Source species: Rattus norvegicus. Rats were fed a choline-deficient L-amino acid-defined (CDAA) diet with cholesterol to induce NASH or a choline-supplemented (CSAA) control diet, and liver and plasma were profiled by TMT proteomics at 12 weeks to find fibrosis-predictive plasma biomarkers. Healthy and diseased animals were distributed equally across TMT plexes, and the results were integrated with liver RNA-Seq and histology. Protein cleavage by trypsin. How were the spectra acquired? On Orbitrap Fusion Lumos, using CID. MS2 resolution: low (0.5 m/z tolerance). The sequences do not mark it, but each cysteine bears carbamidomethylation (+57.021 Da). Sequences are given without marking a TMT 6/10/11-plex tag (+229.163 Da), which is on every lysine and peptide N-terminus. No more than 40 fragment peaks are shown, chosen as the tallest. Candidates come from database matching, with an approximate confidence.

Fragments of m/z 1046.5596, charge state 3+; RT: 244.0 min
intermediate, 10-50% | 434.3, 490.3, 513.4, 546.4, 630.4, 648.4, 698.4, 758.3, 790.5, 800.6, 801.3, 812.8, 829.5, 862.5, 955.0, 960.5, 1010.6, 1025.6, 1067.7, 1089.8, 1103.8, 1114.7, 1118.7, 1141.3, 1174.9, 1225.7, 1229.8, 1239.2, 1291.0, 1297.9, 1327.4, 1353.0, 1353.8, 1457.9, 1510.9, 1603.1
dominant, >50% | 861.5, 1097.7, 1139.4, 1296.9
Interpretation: GFPVGAATLADEVGIDVAQHVAEDLGK
ID confidence: confident
Alternatives: n/a
Mods: only the fixed ones
Elemental formula: C134[13C]8H227N33[15N]2O44
Matched intensity: 72%
From protein: Trifunctional enzyme subunit alpha, mitochondrial (Hadha, Q64428)
Position in protein: 579-605
Species: Rattus norvegicus
Precursor neutral mass: 3136.657 Da
Order not fixed by the main ion series: G1-F2, P3-V4, G5-A7, T8-A10, E12-V13, V17-A18, L25-K27
Fragment ions: 1296.9 is b24++ or y10+, 861.5 is y6+, 1139.4 is b21++, 1097.7 is y8+, 1353.0 is y25++ or b25++, 960.5 is y7+, 1089.8 is b20++, 1229.8 is b11+, 630.4 is b4+, 546.4 is y3+, 758.3 is b14++, 1025.6 is b9-H2O+, 862.5 is y6+ isotope, 1239.2 is b23++, 1457.9 is b13+, 829.5 is b7+, 1174.9 is b22++, 1114.7 is b10+, 812.8 is y13++, 790.5 is y5+, 698.4 is y11++, 955.0 is y16++, 1510.9 is y12+, 434.3 is b2+, 1225.7 is y9+